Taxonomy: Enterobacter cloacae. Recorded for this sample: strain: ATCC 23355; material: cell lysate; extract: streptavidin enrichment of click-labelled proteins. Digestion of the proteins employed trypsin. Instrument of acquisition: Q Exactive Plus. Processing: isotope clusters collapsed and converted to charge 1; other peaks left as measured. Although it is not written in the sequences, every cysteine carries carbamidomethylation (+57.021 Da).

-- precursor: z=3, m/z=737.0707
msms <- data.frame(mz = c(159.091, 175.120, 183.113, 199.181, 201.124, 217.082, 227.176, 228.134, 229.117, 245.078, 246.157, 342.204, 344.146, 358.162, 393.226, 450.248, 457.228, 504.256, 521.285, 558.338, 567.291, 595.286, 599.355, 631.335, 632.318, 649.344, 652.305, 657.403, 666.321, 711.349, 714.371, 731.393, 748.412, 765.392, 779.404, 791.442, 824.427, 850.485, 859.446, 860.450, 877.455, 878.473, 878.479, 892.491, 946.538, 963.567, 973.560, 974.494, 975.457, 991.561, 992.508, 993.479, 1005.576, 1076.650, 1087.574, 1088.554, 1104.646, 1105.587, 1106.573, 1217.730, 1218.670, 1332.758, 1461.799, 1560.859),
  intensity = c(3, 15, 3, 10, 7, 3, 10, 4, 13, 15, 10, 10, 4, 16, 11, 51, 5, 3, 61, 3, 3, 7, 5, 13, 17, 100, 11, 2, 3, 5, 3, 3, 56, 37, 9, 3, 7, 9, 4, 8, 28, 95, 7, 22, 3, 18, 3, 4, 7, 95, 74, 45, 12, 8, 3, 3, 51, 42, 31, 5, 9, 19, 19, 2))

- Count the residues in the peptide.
  Length: 20 residues.

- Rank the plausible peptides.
  VTQEHGILLILDEVQAGFAR
How sure: 99%

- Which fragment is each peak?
  175.120 is y1 | 246.157 is y2 | 393.226 is y3 | 450.248 is y4 | 521.285 is y5 | 649.344 is y6 | 748.412 is y7 | 877.455 is y8 | 201.124 is b2 | 595.286 is b5 | 652.305 is b6 | 765.392 is b7 | 878.473 is b8 | 991.561 is b9 | 1104.646 is b10 | 1217.730 is b11 | 1332.758 is b12 | 1461.799 is b13 | 1560.859 is b14 | 504.256 is y5-NH3 | 632.318 is y6-NH3 | 859.446 is y8-H2O | 975.457 is y9-NH3 | 183.113 is b2-H2O | 567.291 is a5 | 850.485 is a8 | 963.567 is a9 | 1076.650 is a10 | 199.181 is int IL-CO | 217.082 is int DE-CO | 227.176 is int IL | 228.134 is int VQ | 229.117 is int LD | 245.078 is int DE | 342.204 is int ILD | 344.146 is int DEV | 358.162 is int LDE | 457.228 is int LDEV